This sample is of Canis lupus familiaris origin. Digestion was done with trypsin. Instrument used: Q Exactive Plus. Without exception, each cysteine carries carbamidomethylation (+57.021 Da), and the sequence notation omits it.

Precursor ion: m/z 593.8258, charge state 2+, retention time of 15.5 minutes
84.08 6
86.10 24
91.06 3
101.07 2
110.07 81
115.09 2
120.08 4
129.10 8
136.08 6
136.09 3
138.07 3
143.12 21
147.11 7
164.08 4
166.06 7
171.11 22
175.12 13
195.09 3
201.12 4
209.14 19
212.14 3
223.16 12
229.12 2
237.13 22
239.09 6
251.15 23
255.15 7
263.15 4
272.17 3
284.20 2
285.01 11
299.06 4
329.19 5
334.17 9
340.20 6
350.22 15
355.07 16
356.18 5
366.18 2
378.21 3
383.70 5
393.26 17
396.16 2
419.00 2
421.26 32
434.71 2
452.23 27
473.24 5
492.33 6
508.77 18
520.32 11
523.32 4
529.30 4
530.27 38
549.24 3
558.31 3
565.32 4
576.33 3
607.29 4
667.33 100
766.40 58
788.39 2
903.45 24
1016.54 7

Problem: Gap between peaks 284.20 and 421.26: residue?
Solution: The spacing of 137.06 matches histidine (H), whose residue mass is 137.06.

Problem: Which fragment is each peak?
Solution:
m/z 86.10: Imm-L/I
m/z 110.07: Imm-H
m/z 143.12: a2
m/z 171.11: b2
m/z 175.12: y1
m/z 195.09: int(HG)
m/z 209.14: int(HV-CO)
m/z 223.16: int(LH-CO)
m/z 237.13: int(HV)
m/z 251.15: int(LH)
m/z 255.15: y2-NH3
m/z 272.17: y2
m/z 284.20: b3
m/z 329.19: y3
m/z 334.17: y7++
m/z 350.22: int(VLH)
m/z 383.70: y8++
m/z 393.26: a4
m/z 421.26: b4
m/z 452.23: y9++
m/z 473.24: y5
m/z 492.33: a5
m/z 508.77: y10++
m/z 520.32: b5
m/z 530.27: y6
m/z 558.31: y11++
m/z 667.33: y7
m/z 766.40: y8
m/z 903.45: y9
m/z 1016.54: y10

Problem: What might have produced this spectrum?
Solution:
1) AVLHVHGGSGPR - secure

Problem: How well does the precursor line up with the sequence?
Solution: The calculated value is m/z 593.8256, and the resulting error is +0.3 ppm.

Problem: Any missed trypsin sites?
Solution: None present.

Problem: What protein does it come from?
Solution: Basement membrane-specific heparan sulfate proteoglycan core protein (HSPG2, A0A8C0RAX9), residues 1885 to 1896 (shared; other genes: 1).

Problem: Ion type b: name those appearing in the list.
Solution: b2, b3, b4 and b5.